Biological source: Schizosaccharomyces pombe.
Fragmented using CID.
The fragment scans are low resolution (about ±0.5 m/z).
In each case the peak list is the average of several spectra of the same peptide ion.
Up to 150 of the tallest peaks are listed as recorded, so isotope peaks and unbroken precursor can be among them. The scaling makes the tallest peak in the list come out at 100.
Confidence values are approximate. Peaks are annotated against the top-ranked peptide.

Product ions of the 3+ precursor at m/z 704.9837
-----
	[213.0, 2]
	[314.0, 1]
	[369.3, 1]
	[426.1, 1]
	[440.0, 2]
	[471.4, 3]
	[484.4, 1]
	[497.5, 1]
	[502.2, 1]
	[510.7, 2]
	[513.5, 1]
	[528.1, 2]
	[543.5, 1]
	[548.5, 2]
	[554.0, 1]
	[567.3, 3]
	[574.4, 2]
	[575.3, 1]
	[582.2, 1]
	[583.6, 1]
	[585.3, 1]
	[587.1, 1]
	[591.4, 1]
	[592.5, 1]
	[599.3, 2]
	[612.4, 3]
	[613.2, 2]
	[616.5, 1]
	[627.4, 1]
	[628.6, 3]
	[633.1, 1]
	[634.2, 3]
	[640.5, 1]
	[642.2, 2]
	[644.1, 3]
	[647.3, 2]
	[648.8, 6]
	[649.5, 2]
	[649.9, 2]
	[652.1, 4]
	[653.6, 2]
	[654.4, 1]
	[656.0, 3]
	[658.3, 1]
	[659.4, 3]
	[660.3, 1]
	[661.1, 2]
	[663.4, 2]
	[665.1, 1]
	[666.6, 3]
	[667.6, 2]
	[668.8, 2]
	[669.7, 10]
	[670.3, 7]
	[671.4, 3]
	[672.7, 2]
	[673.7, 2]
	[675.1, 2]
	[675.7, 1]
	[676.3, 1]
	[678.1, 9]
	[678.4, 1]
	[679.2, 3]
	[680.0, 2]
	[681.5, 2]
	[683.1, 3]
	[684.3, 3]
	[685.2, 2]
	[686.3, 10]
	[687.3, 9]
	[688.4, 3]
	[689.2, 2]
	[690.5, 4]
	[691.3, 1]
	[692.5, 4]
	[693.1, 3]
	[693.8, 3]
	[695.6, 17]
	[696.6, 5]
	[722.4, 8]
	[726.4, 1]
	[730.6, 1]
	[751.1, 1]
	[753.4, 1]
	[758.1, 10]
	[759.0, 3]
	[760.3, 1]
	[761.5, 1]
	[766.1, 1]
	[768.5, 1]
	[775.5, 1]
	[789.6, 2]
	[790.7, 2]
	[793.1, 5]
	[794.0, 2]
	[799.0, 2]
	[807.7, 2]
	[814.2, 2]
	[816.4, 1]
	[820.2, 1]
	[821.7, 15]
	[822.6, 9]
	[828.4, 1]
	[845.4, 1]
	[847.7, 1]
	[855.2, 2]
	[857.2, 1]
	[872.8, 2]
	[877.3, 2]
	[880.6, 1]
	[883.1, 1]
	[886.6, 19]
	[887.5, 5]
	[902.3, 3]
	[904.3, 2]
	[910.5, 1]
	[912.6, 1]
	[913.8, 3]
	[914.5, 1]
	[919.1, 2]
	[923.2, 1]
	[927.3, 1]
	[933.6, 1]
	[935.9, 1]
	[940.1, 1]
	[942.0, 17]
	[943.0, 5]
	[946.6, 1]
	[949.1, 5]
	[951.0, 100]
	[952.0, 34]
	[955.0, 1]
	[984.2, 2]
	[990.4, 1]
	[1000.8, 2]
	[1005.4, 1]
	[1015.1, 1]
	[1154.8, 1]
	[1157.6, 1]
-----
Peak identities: y10(2+) at 567.3, y11(2+) at 648.8, y12(2+) at 722.4, y13(2+) at 758.1, y15(2+) at 821.7, y16(2+) at 886.6, y17(2+) at 951.0, b4 at 471.4, b12(2+) at 656.0, y17-H2O(2+) at 942.0
Putative peptide: LVEEGAAFYIC[Carbamidomethyl]GDADHM[Oxidation]AK (prob. 0.99)
Mods: carbamidomethylation on C11 and oxidation on M17; Monoisotopic mass: 2111.9292 Da; Share of listed intensity explained: 36%; Bond coverage: 8 of 18; Organism: Schizosaccharomyces pombe